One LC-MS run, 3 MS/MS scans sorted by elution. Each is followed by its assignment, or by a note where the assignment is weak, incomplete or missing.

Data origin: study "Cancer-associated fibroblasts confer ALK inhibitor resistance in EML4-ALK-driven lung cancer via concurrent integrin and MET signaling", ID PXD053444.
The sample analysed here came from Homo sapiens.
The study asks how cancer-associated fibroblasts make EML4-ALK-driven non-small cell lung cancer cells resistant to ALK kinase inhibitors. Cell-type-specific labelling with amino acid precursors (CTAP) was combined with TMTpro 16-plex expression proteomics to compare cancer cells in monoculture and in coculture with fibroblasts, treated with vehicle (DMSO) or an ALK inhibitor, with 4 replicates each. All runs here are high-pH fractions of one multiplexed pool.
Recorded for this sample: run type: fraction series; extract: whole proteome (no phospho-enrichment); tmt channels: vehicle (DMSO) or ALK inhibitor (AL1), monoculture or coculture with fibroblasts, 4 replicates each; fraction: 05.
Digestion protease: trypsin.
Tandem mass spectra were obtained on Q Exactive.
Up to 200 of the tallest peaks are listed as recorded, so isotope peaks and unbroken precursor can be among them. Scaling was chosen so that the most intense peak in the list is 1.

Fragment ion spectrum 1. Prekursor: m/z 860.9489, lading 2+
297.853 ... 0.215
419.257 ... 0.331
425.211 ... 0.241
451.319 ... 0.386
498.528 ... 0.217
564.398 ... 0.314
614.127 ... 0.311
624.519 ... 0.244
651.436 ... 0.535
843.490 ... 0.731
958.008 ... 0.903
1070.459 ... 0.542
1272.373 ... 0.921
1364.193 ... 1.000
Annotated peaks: y1 at 451.32, y2 at 564.40, y3 at 651.44, b1 at 419.26, b6 at 1070.46
Call: [+304.2071]-NYEDEDSLK[+304.2071] - probable
Modified residues: a TMTpro tag on the N-terminus and a TMTpro tag on K9 | Calculated monoisotopic mass: 1719.8812 Da | Mass error: +1.2 ppm | Intensity explained: 31% | Protein: DNA topoisomerase 2-alpha (TOP2A, P11388) | Organism: Homo sapiens

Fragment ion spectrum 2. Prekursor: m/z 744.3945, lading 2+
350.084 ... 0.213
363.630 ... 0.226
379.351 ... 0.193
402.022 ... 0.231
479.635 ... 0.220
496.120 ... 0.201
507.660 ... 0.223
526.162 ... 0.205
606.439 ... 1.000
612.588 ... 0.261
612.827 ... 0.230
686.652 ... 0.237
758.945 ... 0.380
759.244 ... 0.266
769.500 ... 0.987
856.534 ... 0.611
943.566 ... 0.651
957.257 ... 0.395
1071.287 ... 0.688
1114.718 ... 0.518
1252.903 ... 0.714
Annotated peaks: no ion series assigned
Call: none found

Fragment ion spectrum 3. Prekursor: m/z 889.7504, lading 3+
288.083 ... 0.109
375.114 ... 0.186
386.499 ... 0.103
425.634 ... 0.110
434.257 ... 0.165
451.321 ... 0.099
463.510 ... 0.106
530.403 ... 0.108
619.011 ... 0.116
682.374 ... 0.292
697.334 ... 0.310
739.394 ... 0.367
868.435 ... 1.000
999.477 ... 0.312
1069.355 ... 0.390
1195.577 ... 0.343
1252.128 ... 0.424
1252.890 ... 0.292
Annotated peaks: y5 at 697.33, y9 at 1195.58, b1 at 434.26, b3 at 682.37, b4 at 739.39, b5 at 868.44, b6 at 999.48, DGD internal at 288.08, SDGD internal at 375.11
Call: [+304.2071]-ETFGEMSDGDVQEQLRLYDM - probable
Modified residues: a TMTpro tag on the N-terminus | Calculated monoisotopic mass: 2666.2165 Da | Mass error: +4.8 ppm | Intensity explained: 64% | Protein: Matrix-remodeling-associated protein 7 (MXRA7, P84157) | Organism: Homo sapiens